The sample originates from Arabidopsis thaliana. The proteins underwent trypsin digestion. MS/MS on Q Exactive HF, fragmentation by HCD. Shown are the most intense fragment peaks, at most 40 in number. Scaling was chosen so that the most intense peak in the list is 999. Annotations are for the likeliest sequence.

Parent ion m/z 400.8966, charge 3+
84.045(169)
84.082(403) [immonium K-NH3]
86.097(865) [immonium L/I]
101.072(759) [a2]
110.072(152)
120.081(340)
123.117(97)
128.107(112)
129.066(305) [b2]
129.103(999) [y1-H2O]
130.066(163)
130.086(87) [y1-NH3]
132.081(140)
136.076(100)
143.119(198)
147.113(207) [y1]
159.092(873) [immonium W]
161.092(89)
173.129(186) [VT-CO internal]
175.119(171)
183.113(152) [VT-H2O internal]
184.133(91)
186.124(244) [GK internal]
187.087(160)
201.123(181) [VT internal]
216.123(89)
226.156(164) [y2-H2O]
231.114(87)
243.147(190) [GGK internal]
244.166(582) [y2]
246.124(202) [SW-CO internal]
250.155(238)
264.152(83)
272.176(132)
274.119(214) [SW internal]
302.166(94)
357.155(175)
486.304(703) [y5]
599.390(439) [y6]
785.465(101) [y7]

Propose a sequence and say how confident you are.
GAVTSWLGGKPK (confidence 99%)

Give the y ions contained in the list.
y1, y2, y5, y6 and y7.

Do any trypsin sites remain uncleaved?
Zero missed sites.

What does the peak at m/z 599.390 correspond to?
m/z 599.390 = y6; the last 6 residues (LGGKPK), charge 1+.

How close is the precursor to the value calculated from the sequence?
The calculated m/z comes out at 400.8960, for an error of +1.4 ppm.